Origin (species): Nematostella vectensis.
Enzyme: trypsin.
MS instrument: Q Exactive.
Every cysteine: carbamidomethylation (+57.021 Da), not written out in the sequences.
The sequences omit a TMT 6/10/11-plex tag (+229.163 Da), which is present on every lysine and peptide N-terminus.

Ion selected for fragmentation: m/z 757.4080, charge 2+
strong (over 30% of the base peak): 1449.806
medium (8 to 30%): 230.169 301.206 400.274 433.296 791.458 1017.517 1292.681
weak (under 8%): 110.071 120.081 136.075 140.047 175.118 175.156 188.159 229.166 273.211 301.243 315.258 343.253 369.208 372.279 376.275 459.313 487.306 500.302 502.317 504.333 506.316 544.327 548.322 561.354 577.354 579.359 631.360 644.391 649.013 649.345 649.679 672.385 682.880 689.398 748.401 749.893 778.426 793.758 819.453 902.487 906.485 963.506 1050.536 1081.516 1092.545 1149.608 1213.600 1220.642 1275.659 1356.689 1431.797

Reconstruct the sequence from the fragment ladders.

Converting the precursor at m/z 757.4080 (2+) to neutral mass gives 1512.801 Da.

y series, read from the C-terminus, starting from water plus a proton (19.018):
y1 376.275: +357.257 = K(+229.16)
y2 433.296: +57.021 = G
y3 548.322: +115.026 = D
y ion 1213.600: +665.278 = an unresolved gap
Spacing between the final y ion and MH+: 300.21 = A with the terminal +229.16

Starting from a proton (1.007), the b series reads from the N-terminus:
b1 301.206: +300.199 = A with the terminal +229.16
b2 400.274: +99.068 = V
b3 487.306: +87.032 = S
b4 544.327: +57.021 = G
b5 672.385: +128.058 = Q
b6 819.453: +147.068 = F
b8 1081.516: +262.063 = a mass that would fit D + M(+15.99), or M + M
Taking water and the last b ion from MH+ leaves 414.28 = a mass that would fit G + K(+229.16)

Across the two ladders, b 819.453 to the complement of y 548.322: 147.04 = M(+15.99)

The peptide comes out as AVSGQFM[Oxidation]DGK, calculated mass 1512.801 Da.

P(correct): 99%
Assigned peaks: 120.081 (F immonium) | 230.169 (whole tag) | 273.211 (a1) | 301.206 (b1) | 372.279 (a2) | 376.275 (y1) | 400.274 (b2) | 433.296 (y2) | 459.313 (a3) | 487.306 (b3) | 544.327 (b4) | 548.322 (y3) | 631.360 (y4-CH4SO) | 644.391 (a5) | 672.385 (b5) | 748.401 (prec-H2O++) | 778.426 (y5-CH4SO) | 791.458 (a6) | 819.453 (b6) | 902.487 (b7-CH4SO) | 906.485 (y6-CH4SO) | 963.506 (y7-CH4SO) | 1017.517 (b8-CH4SO) | 1050.536 (y8-CH4SO) | 1081.516 (b8) | 1149.608 (y9-CH4SO) | 1213.600 (y9)